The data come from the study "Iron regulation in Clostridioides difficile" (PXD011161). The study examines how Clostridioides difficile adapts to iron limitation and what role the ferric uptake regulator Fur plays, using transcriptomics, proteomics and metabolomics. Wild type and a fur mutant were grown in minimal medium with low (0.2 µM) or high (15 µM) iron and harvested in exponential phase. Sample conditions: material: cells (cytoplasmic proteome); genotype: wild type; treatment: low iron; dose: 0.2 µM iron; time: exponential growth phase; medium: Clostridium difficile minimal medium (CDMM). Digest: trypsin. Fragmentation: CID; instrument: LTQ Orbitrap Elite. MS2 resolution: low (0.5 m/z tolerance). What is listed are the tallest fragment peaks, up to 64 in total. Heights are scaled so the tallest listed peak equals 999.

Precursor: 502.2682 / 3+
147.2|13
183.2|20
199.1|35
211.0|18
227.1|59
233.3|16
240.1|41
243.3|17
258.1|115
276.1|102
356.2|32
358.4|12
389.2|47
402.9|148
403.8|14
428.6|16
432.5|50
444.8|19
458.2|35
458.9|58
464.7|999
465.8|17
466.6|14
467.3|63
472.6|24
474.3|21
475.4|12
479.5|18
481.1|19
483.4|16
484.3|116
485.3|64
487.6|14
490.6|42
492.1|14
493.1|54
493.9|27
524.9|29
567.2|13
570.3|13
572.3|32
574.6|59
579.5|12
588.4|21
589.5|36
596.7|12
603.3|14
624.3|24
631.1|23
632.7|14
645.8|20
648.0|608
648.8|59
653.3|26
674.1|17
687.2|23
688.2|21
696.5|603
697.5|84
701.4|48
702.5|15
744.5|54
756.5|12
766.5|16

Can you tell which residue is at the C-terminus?
It is lysine (K).

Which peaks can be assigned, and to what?
276.1 is y2 +EK, 389.2 is y3 +I, 589.5 is y5 +EA, 402.9 is y7++ +SK, 467.3 is y8++ +E, 524.9 is y9++ +D, 574.6 is y10++ +V, 648.0 is y11++ +F, 696.5 is y12++ +P, 464.7 is y12+++, 701.4 is b6, 258.1 is y2-H2O, 702.5 is b6 M+1

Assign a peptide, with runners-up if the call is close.
#1 LPFVDESKEAIEK, probability 99%

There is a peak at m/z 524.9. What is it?
It is y9++ at m/z 524.9: the last 9 residues (DESKEAIEK), charge 2+.